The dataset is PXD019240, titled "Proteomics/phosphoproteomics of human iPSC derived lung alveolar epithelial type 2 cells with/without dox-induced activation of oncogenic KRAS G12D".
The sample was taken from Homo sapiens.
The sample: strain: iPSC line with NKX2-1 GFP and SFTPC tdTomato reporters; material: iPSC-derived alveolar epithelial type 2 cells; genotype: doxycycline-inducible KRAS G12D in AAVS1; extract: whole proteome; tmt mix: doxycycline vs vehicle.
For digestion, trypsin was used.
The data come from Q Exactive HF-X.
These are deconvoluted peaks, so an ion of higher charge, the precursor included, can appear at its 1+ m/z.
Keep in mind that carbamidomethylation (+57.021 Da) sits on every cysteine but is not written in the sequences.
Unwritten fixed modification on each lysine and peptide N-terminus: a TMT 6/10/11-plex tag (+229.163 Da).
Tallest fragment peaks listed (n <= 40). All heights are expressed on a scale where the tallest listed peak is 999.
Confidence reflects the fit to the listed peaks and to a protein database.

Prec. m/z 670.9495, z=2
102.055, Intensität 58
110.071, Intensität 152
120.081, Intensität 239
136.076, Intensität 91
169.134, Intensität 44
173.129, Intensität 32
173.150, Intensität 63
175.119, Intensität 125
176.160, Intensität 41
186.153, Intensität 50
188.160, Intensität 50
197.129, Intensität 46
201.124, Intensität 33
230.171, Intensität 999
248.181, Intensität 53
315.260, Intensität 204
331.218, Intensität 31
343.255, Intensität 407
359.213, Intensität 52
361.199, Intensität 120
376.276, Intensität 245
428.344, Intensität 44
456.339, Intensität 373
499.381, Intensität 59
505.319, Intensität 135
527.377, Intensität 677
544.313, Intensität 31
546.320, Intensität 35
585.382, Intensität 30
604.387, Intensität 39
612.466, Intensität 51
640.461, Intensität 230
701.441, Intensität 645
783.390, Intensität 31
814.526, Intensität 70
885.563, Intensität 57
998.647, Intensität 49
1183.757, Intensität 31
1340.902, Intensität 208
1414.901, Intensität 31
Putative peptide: LLAIPVEK - near certain, 99%
Formula: C58[13C]8H115N11[15N]2O15
Matched intensity: 78%
Backbone bonds with an ion: 7 of 7
Species: Homo sapiens
Identified fragments:
  102.055 E immonium
  169.134 internal PV-CO
  197.129 internal PV
  230.171 cleaved tag
  315.260 a1+
  343.255 b1+
  376.276 y1+
  428.344 a2+
  456.339 b2+
  499.381 a3+
  505.319 y2+
  527.377 b3+
  604.387 y3+
  612.466 a4+
  640.461 b4+
  701.441 y4+
  814.526 y5+
  885.563 y6+
  998.647 y7+
  1340.902 precursor+